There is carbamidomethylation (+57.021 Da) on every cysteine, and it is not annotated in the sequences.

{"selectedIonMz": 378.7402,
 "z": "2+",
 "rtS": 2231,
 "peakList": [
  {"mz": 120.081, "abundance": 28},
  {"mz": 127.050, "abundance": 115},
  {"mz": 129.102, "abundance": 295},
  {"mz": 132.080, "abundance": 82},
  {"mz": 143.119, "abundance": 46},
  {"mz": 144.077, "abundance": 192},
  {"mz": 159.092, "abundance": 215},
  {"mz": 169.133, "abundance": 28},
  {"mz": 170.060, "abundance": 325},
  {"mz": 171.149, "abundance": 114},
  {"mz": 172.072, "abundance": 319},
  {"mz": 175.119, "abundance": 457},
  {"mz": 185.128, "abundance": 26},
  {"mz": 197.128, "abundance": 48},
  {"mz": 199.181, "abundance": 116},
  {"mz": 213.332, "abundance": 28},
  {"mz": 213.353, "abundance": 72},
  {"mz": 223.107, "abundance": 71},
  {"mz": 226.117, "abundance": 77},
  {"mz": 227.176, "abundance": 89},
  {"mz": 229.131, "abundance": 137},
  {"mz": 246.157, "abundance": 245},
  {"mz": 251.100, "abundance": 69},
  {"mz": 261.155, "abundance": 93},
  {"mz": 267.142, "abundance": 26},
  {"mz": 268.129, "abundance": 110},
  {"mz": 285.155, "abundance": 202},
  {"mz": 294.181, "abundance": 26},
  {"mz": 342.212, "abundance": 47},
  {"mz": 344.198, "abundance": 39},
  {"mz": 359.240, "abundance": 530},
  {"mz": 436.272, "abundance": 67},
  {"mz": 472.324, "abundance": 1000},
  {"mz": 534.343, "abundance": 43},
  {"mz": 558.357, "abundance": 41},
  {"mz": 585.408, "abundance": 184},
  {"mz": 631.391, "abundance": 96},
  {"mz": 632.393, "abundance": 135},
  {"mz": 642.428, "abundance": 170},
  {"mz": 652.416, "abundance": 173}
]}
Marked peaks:
* 175.119 = y1
* 246.157 = y2
* 359.240 = y3
* 472.324 = y4
* 585.408 = y5
* 642.428 = y6
* 172.072 = b2
* 285.155 = b3
* 229.131 = y2-NH3
* 342.212 = y3-NH3
* 267.142 = b3-H2O
* 268.129 = b3-NH3
* 144.077 = a2
* 185.128 = int LA
* 199.181 = int LL-CO
* 227.176 = int LL
Sequence: NGLLLAR
Probability: 99%
Intensity explained: 62%
Backbone bonds with an ion: 6 of 6
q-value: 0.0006
From protein: Aerobic respiration control protein ArcA (arcA, P0A9Q3)
Species: Escherichia coli
Observed mass: 755.466 Da
Order taken from the database: none

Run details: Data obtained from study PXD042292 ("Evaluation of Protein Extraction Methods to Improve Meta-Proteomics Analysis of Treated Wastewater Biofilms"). The proteins were cleaved with trypsin. Instrument = Q Exactive HF.